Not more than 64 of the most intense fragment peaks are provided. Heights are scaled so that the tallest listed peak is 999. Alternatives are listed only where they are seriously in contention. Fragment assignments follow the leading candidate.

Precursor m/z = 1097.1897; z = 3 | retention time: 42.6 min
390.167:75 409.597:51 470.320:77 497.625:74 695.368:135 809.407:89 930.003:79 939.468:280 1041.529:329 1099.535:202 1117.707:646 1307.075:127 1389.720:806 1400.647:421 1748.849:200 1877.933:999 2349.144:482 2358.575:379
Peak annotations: 1389.720 is y11, 695.368 is y11^2, 809.407 is y13^2 +EV, 1877.933 is y15 +PY, 939.468 is y15^2, 1041.529 is y17^2 +GF, 1400.647 is y23^2, 390.167 is int(PYE)
ID: YVGGIEEDMVDGFPYEVPEEYRNMPLLK, probability 60%

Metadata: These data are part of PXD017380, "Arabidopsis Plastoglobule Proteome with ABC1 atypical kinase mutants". Sample from Arabidopsis thaliana. Sample conditions: strain: Col-0; time: 2.5 weeks growth; medium: soil, 16 hour photoperiod. Enzymatic digestion was performed using trypsin. These spectra were measured on Q Exactive.